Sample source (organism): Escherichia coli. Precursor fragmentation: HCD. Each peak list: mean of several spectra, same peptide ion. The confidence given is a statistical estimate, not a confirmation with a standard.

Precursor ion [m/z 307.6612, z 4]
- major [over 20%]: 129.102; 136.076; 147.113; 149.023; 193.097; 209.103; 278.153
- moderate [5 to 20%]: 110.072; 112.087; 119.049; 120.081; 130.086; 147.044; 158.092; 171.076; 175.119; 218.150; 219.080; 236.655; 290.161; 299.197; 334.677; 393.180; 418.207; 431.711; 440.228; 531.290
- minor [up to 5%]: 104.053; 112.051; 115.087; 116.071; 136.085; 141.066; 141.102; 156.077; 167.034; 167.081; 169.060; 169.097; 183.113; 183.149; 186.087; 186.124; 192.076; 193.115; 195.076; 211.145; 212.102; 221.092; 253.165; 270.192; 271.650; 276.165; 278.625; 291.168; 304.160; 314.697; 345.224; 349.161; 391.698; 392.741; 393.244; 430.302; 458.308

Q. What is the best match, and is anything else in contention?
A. YGKPNHLNER
Chance of being right: 0.99

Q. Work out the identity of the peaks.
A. {"110.072": "immonium H", "112.087": "immonium R-NH3", "136.076": "immonium Y", "158.092": "y1-NH3", "175.119": "y1", "193.097": "a2", "221.092": "b2", "304.160": "y2", "334.677": "y5++", "349.161": "int. PNH", "391.698": "y6++", "418.207": "y3", "431.711": "y7-NH3++", "440.228": "y7++", "531.290": "y4"}

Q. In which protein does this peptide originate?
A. Bifunctional glutamine synthetase adenylyltransferase/adenylyl-removing enzyme (glnE, P30870), residues 669 to 678.

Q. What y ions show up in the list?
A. y1, y2, y3, y4, y5, y6 and y7.

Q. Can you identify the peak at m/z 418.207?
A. m/z 418.207 represents y3, namely the last 3 residues (NER), charge 1+.